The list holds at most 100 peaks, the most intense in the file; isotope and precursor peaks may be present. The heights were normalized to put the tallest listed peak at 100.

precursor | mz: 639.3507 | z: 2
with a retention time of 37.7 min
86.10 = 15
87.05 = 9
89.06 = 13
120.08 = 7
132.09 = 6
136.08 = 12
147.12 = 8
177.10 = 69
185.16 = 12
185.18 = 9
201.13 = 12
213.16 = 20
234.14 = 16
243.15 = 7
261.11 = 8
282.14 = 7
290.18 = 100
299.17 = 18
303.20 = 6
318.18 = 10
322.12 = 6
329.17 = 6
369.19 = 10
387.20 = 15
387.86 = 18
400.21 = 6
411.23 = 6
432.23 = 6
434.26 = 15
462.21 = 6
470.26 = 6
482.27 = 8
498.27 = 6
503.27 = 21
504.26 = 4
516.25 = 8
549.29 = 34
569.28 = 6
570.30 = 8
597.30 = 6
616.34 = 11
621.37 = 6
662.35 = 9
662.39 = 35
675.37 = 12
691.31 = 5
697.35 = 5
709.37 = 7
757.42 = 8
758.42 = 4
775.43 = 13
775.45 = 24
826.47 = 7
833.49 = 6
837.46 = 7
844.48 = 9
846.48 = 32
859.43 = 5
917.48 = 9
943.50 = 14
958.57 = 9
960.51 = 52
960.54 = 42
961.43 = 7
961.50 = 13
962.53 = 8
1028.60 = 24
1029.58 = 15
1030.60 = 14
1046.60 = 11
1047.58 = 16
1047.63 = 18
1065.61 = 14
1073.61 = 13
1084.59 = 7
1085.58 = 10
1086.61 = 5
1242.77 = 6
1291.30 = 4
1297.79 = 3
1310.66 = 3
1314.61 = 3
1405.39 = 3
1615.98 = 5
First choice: (+57.02)-FLNAILDSLSK (confidence 85%)
Molecular formula: C58H96N14O18
Theoretical neutral mass: 1276.7027 Da
Error: -12.4 ppm
Cleavages seen: 8 of 10
From protein: Transcription antitermination protein NusB (nusB, O24853)
Residues: 120-130
Species: Helicobacter pylori
Residues the ladder does not order: S8-L9, S10-K11
Peak labels: 86.10 = L/I immonium; 120.08 = F immonium; 177.10 = a1; 234.14 = y2; 290.18 = a2; 299.17 = internal LNA; 318.18 = b2; 432.23 = b3; 434.26 = y4; 503.27 = b4; 549.29 = y5; 616.34 = b5; 775.45 = y7; 846.48 = y8; 943.50 = y9-NH3; 960.54 = y9; 1073.61 = y10

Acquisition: The sample: organism: Helicobacter pylori. Digestion enzyme: trypsin.